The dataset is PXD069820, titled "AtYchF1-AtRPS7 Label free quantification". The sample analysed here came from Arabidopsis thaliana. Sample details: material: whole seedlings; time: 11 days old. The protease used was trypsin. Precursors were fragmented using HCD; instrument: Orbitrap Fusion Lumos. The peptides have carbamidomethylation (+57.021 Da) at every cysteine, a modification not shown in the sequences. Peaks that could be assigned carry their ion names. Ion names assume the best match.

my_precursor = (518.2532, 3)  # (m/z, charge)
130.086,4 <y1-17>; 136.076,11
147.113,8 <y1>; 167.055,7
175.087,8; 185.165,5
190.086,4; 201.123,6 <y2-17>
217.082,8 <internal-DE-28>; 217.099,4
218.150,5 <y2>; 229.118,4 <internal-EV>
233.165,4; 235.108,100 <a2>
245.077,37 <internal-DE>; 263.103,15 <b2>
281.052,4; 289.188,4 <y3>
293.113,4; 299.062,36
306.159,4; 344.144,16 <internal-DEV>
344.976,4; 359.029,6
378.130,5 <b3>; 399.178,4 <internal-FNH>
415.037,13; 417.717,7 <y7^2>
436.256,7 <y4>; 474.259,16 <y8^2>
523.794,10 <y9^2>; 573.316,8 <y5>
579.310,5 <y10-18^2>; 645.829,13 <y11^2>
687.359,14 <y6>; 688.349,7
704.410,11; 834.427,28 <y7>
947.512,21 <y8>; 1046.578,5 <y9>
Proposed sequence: DFDEVLFNHFAAK
Confidence: 99%
Molecular formula: C73H101N17O21
Monoisotopic mass: 1551.7358 Da
Precursor error: +1.3 ppm
Share of listed intensity explained: 73%
Bonds covered: 11 of 12
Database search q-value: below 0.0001
Measured neutral mass: 1551.738 Da
Residues the ladder does not order: D1-F2